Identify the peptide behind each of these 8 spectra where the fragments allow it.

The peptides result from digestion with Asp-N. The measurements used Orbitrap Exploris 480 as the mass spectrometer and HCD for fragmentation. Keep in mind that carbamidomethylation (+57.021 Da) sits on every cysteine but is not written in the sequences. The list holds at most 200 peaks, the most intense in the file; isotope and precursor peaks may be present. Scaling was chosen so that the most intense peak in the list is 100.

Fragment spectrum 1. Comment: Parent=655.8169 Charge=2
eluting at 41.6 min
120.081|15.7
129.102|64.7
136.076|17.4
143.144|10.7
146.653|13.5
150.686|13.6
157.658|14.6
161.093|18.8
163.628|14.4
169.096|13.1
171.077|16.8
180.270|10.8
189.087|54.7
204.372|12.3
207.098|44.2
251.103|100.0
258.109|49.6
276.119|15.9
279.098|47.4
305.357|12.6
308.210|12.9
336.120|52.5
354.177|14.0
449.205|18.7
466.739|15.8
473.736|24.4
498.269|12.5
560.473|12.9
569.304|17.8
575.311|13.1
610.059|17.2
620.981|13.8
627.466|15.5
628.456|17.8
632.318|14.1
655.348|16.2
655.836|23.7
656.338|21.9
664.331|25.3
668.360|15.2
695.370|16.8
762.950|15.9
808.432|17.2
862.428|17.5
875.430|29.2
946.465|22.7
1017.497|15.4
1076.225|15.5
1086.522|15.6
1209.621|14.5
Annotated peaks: {"207.098": "y2 +TS", "862.428": "y9", "279.098": "b2 +DY", "336.120": "b3 +G", "449.205": "b4 +I", "664.331": "b6 +KS", "875.430": "b8 +PN", "946.465": "b9 +A", "473.736": "b9^2+", "1017.497": "b10 +A", "189.087": "y2-18", "276.119": "y3-18", "1086.522": "b11-18", "251.103": "a2", "354.177": "PNAA internal", "136.076": "immonium Y"}
Likeliest peptide: DYGIKSPNAASTS 0.99

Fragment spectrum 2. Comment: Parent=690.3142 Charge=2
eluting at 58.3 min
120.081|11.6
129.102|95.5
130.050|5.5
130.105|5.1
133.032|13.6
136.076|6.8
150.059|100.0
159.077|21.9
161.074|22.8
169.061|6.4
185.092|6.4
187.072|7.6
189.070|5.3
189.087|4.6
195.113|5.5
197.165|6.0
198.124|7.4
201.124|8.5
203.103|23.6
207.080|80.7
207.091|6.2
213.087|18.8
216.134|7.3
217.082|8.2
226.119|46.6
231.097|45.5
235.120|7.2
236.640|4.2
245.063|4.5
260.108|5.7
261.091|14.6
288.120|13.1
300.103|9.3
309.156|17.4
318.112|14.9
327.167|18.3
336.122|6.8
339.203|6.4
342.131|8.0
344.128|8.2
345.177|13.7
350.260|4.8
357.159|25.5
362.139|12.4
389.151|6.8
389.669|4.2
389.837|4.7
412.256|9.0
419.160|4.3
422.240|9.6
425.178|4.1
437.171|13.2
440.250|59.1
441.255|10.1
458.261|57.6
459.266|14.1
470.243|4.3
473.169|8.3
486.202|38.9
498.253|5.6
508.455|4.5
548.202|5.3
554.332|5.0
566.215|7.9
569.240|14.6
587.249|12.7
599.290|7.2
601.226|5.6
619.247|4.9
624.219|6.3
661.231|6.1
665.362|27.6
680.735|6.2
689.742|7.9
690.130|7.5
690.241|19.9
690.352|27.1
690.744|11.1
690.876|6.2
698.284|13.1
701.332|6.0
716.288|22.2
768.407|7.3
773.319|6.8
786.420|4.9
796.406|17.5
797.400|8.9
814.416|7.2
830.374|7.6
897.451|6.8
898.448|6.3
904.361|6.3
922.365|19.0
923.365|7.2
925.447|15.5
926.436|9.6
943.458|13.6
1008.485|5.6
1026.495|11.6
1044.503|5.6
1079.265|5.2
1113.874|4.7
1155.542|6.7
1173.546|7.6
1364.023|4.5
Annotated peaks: {"150.059": "y1 +M", "207.080": "y2 +G", "336.122": "y3 +E", "437.171": "y4 +T", "566.215": "y5 +E", "922.365": "y8 +PQM", "217.082": "b2 +ES", "345.177": "b3 +K", "458.261": "b4 +L", "814.416": "b7 +PQM", "943.458": "b8 +E", "1044.503": "b9 +T", "1173.546": "b10 +E", "189.070": "y2-18", "318.112": "y3-18", "419.160": "y4-18", "548.202": "y5-18", "904.361": "y8-18", "327.167": "b3-18", "440.250": "b4-18", "665.362": "b6-18", "796.406": "b7-18", "925.447": "b8-18", "926.436": "b8-17", "1026.495": "b9-18", "1155.542": "b10-18", "189.087": "a2", "786.420": "a7", "159.077": "EG-28 internal", "169.061": "EG-18 internal", "187.072": "EG internal", "198.124": "PQ-28 internal", "203.103": "ET-28 internal", "213.087": "ET-18 internal", "216.134": "SK internal", "226.119": "PQ internal", "231.097": "ET internal", "260.108": "QM internal", "261.091": "ME internal", "288.120": "TEG internal", "339.203": "LPQ internal", "344.128": "MET-18 internal", "357.159": "PQM internal", "362.139": "MET internal", "389.151": "QME internal", "470.243": "LPQM internal", "486.202": "PQME internal", "587.249": "PQMET internal", "716.288": "PQMETE internal", "441.255": "b4-18 isotope", "459.266": "b4 isotope", "923.365": "y8 isotope"}
Likeliest peptide: ESKLPQMETEGM 0.99

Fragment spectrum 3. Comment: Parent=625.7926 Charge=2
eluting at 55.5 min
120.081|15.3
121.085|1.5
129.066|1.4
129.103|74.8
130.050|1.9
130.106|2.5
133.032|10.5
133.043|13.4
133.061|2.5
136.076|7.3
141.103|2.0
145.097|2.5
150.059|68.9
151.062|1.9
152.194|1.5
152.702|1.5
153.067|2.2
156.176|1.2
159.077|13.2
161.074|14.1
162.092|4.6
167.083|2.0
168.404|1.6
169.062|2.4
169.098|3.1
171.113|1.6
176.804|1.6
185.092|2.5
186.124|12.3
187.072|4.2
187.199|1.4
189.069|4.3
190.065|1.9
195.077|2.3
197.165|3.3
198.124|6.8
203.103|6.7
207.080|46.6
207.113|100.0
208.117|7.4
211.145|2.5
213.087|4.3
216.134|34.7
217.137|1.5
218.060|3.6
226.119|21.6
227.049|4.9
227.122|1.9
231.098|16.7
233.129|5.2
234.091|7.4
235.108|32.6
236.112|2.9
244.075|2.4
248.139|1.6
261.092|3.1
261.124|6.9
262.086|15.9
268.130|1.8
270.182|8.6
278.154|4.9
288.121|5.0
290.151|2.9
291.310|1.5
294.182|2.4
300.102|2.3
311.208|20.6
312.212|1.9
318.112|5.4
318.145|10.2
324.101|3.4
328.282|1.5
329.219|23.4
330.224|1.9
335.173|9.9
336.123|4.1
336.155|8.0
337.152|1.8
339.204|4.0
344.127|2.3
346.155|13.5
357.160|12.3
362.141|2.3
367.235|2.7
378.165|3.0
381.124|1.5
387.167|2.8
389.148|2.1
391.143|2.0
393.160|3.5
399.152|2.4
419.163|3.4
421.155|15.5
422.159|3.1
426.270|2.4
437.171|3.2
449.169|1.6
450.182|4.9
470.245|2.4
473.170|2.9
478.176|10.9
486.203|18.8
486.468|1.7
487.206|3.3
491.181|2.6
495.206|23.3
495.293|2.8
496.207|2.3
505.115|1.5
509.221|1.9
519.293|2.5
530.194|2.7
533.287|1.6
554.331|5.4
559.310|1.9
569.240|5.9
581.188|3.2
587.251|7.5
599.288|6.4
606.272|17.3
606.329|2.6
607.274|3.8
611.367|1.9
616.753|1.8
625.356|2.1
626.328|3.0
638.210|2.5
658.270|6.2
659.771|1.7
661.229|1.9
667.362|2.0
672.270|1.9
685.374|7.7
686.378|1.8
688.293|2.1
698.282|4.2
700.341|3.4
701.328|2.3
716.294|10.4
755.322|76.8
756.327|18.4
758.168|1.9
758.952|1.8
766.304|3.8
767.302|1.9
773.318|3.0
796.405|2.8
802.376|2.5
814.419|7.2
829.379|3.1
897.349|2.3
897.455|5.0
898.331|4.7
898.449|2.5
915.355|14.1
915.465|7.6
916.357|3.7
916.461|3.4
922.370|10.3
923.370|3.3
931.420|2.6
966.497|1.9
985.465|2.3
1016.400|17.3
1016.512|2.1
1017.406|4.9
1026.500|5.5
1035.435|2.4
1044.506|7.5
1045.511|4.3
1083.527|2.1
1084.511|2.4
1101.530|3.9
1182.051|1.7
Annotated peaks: {"150.059": "y1 +M", "207.080": "y2 +G", "336.123": "y3 +E", "437.171": "y4 +T", "922.370": "y8", "216.134": "b2 +SK", "329.219": "b3 +L", "426.270": "b4 +P", "554.331": "b5 +Q", "685.374": "b6 +M", "814.419": "b7 +E", "915.465": "b8 +T", "1044.506": "b9 +E", "1101.530": "b10 +G", "189.069": "y2-18", "318.112": "y3-18", "419.163": "y4-18", "198.124": "b2-18", "311.208": "b3-18", "667.362": "b6-18", "796.405": "b7-18", "897.455": "b8-18", "1026.500": "b9-18", "1083.527": "b10-18", "1084.511": "b10-17", "1016.512": "a9", "288.121": "TEG internal", "339.204": "LPQ internal", "344.127": "MET-18 internal", "357.160": "PQM internal", "362.141": "MET internal", "389.148": "QME internal", "470.245": "LPQM internal", "486.203": "PQME internal", "491.181": "METE internal", "587.251": "PQMET internal", "716.294": "PQMETE internal", "151.062": "y1 isotope", "217.137": "b2 isotope", "312.212": "b3-18 isotope", "330.224": "b3 isotope", "487.206": "PQME internal isotope", "686.378": "b6 isotope", "916.461": "b8 isotope", "923.370": "y8 isotope", "1045.511": "b9 isotope"}
Likeliest peptide: SKLPQMETEGM 0.99

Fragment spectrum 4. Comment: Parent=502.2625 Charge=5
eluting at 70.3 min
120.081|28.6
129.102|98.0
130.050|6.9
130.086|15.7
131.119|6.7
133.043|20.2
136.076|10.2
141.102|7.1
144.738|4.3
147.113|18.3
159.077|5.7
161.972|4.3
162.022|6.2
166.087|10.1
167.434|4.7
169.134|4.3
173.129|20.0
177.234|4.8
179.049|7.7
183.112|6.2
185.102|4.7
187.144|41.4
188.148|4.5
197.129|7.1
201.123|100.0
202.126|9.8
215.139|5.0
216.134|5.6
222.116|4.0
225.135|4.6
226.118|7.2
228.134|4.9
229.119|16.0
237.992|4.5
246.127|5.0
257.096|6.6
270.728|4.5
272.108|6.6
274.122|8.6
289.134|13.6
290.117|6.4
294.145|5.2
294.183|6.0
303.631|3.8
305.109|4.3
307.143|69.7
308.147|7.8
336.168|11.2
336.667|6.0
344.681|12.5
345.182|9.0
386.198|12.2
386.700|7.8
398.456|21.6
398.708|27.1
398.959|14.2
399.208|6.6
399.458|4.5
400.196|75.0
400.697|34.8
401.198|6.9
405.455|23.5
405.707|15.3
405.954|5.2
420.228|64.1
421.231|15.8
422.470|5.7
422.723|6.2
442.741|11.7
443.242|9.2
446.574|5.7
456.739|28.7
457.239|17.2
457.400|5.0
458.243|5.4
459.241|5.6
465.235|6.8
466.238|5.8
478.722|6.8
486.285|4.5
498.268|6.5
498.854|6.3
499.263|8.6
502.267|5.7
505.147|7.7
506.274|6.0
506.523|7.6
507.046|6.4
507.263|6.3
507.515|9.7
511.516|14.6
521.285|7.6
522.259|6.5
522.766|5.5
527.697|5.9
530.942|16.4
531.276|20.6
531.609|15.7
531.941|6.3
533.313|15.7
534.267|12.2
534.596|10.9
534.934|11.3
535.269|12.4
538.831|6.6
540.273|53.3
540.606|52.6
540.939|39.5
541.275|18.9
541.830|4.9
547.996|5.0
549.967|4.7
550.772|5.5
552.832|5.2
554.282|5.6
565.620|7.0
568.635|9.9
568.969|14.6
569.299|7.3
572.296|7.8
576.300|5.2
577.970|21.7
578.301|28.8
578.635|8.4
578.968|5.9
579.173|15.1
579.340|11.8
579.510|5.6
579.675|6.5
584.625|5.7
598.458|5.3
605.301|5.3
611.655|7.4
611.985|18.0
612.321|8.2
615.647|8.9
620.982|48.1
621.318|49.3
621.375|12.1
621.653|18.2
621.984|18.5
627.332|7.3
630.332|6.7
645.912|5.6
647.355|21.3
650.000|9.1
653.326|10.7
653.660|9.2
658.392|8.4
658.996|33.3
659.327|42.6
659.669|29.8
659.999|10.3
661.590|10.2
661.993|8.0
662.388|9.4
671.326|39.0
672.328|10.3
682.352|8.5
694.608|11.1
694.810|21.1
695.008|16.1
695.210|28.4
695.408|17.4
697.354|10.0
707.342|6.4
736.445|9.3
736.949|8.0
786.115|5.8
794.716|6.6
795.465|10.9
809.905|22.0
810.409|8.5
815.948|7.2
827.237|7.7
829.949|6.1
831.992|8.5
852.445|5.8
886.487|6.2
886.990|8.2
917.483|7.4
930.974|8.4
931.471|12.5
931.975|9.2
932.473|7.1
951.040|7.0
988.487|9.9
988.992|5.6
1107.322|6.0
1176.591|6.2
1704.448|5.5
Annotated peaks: {"147.113": "y1 +K", "307.143": "y2 +C", "420.228": "y3 +L", "533.313": "y4 +L", "647.355": "y5 +N", "534.267": "b4", "671.326": "b5 +H", "336.168": "b5^2+", "400.196": "b6^2+ +Q", "456.739": "b7^2+ +L", "522.259": "b8^2+ +M", "550.772": "b9^2+ +G", "697.354": "b11^2+ +HR", "465.235": "b11^3+", "809.905": "b13^2+ +PQ", "540.273": "b13^3+", "577.970": "b14^3+ +L", "930.974": "b15^2+ +E", "620.982": "b15^3+", "658.996": "b16^3+ +N", "129.102": "y1-18", "130.086": "y1-17", "289.134": "y2-18", "290.117": "y2-17", "630.332": "y5-17", "627.332": "y10-17^2+", "506.274": "a4", "498.854": "p-17^5+", "133.043": "immonium C(cam)", "136.076": "immonium Y", "308.147": "y2 isotope", "336.667": "b5^2+ isotope", "400.697": "b6^2+ isotope", "401.198": "b6^2+ 2nd isotope", "421.231": "y3 isotope", "457.239": "b7^2+ isotope", "540.606": "b13^3+ isotope", "540.939": "b13^3+ 2nd isotope", "541.275": "b13^3+ 3rd isotope", "578.301": "b14^3+ isotope", "578.635": "b14^3+ 2nd isotope", "578.968": "b14^3+ 3rd isotope", "621.318": "b15^3+ isotope", "621.653": "b15^3+ 2nd isotope", "621.984": "b15^3+ 3rd isotope", "659.327": "b16^3+ isotope", "672.328": "b5 isotope", "810.409": "b13^2+ isotope", "931.471": "b15^2+ isotope", "931.975": "b15^2+ 2nd isotope", "932.473": "b15^2+ 3rd isotope"}
Likeliest peptide: DRVYHQLMGHRPQLENLLCK 0.99

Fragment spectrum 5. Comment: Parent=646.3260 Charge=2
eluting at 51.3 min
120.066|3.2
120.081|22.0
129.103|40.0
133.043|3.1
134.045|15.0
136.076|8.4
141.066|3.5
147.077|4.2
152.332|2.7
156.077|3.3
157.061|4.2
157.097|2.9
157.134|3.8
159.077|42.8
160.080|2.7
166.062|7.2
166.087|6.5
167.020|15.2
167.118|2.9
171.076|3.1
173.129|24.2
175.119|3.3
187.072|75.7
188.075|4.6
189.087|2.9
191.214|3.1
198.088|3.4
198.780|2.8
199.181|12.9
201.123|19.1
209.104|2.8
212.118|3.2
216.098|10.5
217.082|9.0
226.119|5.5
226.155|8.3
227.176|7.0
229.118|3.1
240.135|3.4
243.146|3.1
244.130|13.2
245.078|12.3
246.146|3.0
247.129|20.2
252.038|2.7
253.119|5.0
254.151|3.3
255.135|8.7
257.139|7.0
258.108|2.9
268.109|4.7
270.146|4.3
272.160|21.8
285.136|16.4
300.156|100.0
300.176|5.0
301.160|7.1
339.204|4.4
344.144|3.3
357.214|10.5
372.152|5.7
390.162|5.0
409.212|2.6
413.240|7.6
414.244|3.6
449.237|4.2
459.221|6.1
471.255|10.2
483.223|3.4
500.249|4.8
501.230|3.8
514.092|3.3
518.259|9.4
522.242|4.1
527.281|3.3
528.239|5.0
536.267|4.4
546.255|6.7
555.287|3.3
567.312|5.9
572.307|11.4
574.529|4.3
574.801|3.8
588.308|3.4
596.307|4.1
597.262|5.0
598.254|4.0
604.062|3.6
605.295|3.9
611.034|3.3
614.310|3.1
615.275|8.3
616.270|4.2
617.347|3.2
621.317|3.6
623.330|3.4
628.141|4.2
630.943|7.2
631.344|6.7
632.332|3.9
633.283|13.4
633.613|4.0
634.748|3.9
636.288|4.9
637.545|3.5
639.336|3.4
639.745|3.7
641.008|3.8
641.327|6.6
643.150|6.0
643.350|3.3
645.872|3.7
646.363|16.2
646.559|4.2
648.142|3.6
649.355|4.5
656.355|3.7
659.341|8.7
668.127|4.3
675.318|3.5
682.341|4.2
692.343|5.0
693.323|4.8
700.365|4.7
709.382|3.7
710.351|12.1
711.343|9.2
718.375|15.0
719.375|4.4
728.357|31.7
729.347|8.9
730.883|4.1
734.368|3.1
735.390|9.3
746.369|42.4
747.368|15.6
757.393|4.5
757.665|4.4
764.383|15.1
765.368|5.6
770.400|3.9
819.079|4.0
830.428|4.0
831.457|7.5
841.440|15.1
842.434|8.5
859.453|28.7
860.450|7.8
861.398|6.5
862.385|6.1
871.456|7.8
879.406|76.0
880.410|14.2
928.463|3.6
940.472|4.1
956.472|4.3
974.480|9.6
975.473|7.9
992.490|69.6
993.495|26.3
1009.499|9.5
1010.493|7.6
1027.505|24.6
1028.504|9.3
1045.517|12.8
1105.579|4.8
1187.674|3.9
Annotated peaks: {"134.045": "y1 +D", "247.129": "y2 +I", "522.242": "y5 +TSS", "636.288": "y6 +N", "764.383": "y7 +K", "879.406": "y8 +N[Deamidated]", "992.490": "y9 +L", "1105.579": "y10 +I", "187.072": "b2 +DA", "300.156": "b3 +I", "413.240": "b4 +L", "770.400": "b7 +N[Deamidated]KN", "871.456": "b8 +T", "1045.517": "b10 +SS", "229.118": "y2-18", "746.369": "y7-18", "861.398": "y8-18", "862.385": "y8-17", "974.480": "y9-18", "639.336": "b6-17", "940.472": "b9-18", "1027.505": "b10-18", "159.077": "a2", "272.160": "a3", "171.076": "TS-18 internal", "173.129": "SI-28 internal", "189.087": "TS internal", "198.088": "NT-18 internal", "199.181": "IL-28 internal", "201.123": "SI internal", "216.098": "NT internal", "227.176": "IL internal", "243.146": "KN internal", "244.130": "N[Deamidated]K internal", "357.214": "LN[Deamidated]K internal", "390.162": "NTSS internal", "459.221": "N[Deamidated]KNT internal", "471.255": "LN[Deamidated]KN internal", "160.080": "a2 isotope", "188.075": "b2 isotope", "301.160": "b3 isotope", "414.244": "b4 isotope", "747.368": "y7-18 isotope", "880.410": "y8 isotope", "993.495": "y9 isotope", "1028.504": "b10-18 isotope"}
Likeliest peptide: DAILN[Deamidated]KNTSSID 0.90; alternatively DAILNKN[Deamidated]TSSID 0.10

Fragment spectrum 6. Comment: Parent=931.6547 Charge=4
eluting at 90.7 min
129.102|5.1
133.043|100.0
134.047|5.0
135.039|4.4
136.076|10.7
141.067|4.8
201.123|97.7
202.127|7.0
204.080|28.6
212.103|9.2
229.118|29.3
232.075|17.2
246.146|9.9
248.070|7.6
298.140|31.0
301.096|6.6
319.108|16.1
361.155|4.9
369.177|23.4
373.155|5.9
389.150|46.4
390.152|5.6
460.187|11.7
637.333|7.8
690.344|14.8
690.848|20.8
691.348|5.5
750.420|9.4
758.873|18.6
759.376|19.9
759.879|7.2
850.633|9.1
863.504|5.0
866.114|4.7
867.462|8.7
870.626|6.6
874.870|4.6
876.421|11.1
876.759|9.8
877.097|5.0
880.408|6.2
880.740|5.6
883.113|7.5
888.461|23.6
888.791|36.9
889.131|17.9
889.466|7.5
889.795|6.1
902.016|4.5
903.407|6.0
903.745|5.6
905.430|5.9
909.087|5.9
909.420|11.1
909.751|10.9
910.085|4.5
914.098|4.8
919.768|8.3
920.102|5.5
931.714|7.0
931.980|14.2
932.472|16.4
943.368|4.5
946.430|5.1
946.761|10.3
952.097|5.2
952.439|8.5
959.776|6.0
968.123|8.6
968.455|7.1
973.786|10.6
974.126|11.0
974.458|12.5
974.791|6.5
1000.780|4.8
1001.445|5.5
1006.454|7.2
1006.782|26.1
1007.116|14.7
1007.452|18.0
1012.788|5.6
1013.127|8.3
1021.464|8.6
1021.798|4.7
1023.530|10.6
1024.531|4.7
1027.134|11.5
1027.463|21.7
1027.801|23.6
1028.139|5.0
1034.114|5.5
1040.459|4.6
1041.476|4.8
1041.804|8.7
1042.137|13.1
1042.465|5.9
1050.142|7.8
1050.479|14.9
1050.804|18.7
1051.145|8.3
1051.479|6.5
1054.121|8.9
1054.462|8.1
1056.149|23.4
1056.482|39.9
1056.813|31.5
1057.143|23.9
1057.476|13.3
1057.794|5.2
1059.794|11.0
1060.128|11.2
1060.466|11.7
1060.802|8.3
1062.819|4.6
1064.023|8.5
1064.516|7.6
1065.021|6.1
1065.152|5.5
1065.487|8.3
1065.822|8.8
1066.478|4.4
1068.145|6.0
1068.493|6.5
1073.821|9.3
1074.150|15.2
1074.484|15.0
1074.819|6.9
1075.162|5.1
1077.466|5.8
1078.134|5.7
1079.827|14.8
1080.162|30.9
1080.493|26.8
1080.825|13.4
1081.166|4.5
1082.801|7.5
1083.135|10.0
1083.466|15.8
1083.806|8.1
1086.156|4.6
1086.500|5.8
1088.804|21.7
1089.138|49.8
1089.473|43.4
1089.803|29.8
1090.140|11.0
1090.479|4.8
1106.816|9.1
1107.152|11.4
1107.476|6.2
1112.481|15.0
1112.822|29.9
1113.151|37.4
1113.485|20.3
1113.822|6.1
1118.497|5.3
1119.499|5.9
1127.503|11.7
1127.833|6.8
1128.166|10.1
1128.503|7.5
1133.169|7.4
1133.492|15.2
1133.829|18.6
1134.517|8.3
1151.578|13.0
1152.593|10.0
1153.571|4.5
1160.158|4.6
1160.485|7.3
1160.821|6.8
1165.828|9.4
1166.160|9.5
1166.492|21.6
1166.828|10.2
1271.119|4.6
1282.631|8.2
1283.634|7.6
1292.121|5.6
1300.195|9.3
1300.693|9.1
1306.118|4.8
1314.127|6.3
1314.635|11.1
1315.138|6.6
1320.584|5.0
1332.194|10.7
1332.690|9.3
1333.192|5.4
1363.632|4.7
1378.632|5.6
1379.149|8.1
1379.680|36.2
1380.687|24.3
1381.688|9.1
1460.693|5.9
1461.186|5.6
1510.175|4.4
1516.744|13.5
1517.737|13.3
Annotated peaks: -
Likeliest peptide: no reliable match

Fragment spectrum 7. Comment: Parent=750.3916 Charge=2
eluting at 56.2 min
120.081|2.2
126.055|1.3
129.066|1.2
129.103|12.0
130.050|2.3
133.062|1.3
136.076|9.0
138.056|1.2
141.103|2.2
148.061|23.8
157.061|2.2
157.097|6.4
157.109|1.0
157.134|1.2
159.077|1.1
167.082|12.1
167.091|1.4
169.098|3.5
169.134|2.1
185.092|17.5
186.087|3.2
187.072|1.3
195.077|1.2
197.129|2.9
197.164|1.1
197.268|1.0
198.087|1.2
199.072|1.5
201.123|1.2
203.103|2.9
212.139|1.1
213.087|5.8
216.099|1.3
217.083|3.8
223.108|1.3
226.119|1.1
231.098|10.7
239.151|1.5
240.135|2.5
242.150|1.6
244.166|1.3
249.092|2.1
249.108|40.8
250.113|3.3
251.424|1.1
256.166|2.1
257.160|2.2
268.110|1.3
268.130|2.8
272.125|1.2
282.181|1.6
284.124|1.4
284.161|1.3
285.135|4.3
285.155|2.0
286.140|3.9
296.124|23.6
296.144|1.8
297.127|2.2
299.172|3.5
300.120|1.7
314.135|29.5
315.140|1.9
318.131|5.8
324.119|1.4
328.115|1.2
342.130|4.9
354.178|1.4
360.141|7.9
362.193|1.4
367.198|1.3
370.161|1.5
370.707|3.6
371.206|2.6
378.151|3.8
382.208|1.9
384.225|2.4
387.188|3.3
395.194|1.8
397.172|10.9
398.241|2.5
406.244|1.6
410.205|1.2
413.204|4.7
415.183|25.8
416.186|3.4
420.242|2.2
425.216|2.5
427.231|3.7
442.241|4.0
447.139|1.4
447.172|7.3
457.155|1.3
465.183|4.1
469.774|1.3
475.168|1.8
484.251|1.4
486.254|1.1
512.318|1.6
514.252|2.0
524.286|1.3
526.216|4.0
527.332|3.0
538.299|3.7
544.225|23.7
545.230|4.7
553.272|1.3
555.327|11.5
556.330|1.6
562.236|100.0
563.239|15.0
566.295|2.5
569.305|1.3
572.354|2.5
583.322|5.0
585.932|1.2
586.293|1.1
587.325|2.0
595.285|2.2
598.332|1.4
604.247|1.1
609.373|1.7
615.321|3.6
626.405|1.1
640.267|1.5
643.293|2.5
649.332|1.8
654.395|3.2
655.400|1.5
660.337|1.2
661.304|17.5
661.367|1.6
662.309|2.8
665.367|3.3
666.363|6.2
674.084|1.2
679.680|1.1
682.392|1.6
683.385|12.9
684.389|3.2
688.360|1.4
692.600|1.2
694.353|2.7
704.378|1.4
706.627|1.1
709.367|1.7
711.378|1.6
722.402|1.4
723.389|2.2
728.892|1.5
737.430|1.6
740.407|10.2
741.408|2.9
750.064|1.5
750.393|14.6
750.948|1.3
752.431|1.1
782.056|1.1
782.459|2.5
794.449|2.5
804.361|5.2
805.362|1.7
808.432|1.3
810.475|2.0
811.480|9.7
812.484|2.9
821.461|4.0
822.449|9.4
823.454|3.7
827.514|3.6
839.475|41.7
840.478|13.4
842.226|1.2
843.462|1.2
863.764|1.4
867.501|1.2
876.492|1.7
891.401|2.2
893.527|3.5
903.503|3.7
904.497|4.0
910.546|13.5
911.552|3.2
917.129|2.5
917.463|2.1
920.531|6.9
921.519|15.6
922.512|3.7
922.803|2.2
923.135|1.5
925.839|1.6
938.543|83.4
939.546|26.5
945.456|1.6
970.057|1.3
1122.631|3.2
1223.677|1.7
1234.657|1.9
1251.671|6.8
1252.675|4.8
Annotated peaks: {"148.061": "y1 +E", "249.108": "y2 +T", "378.151": "y3 +E", "465.183": "y4 +S", "562.236": "y5 +P", "661.304": "y6 +V", "945.456": "y9 +QGV", "257.160": "b2 +KQ", "442.241": "b4 +NA", "555.327": "b5 +L", "683.385": "b6 +Q", "740.407": "b7 +G", "370.707": "b7^2+", "839.475": "b8 +V", "420.242": "b8^2+", "938.543": "b9 +V", "469.774": "b9^2+", "1122.631": "b11 +PS", "1251.671": "b12 +E", "130.050": "y1-18", "231.098": "y2-18", "360.141": "y3-18", "447.172": "y4-18", "544.225": "y5-18", "643.293": "y6-18", "239.151": "b2-18", "240.135": "b2-17", "354.178": "b3-17", "425.216": "b4-17", "538.299": "b5-17", "665.367": "b6-18", "666.363": "b6-17", "722.402": "b7-18", "362.193": "b7-17^2+", "821.461": "b8-18", "822.449": "b8-17", "920.531": "b9-18", "921.519": "b9-17", "527.332": "a5", "811.480": "a8", "910.546": "a9", "1223.677": "a12", "750.393": "p^2+", "129.103": "GV-28 internal", "157.097": "GV internal", "167.082": "PS-18 internal", "169.134": "VP-28 internal", "185.092": "PS internal", "186.087": "NA internal", "197.129": "VP internal", "199.072": "SE-18 internal", "217.083": "SE internal", "242.150": "LQ internal", "256.166": "GVV internal", "284.161": "VPS internal", "285.155": "QGV internal", "296.124": "PSE-18 internal", "299.172": "NAL internal", "300.120": "SET-18 internal", "314.135": "PSE internal", "318.131": "SET internal", "384.225": "QGVV internal", "398.241": "LQGV internal", "413.204": "VPSE internal", "415.183": "PSET internal", "427.231": "QNAL internal", "250.113": "y2 isotope", "297.127": "PSE-18 internal isotope", "315.140": "PSE internal isotope", "371.206": "b7^2+ isotope", "416.186": "PSET internal isotope", "545.230": "y5-18 isotope", "556.330": "b5 isotope", "563.239": "y5 isotope", "662.309": "y6 isotope", "684.389": "b6 isotope", "741.408": "b7 isotope", "812.484": "a8 isotope", "823.454": "b8-17 isotope", "840.478": "b8 isotope", "911.552": "a9 isotope", "939.546": "b9 isotope", "1252.675": "b12 isotope"}
Likeliest peptide: KQNALQGVVPSETE 0.99

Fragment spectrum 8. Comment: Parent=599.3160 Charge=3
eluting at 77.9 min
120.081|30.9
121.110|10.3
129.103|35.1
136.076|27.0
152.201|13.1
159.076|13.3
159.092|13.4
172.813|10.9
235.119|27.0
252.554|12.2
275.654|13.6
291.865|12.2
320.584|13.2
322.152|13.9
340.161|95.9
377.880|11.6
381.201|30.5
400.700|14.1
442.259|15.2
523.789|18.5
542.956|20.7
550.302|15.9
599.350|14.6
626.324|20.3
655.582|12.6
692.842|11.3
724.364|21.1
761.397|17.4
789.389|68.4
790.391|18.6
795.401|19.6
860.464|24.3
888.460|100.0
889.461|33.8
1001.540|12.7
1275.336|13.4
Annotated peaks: {"340.161": "y3 +PHS", "550.302": "y5 +PI", "275.654": "y5^2+", "724.364": "y7 +SS", "795.401": "y8 +A", "626.324": "b6", "789.389": "b7 +Y", "888.460": "b8 +V", "1001.540": "b9 +L", "322.152": "y3-18", "761.397": "a7", "860.464": "a8", "159.076": "AS internal", "235.119": "PH internal", "136.076": "immonium Y", "790.391": "b7 isotope", "889.461": "b8 isotope"}
Likeliest peptide: SPRLDGYVLASSPIPHS 0.90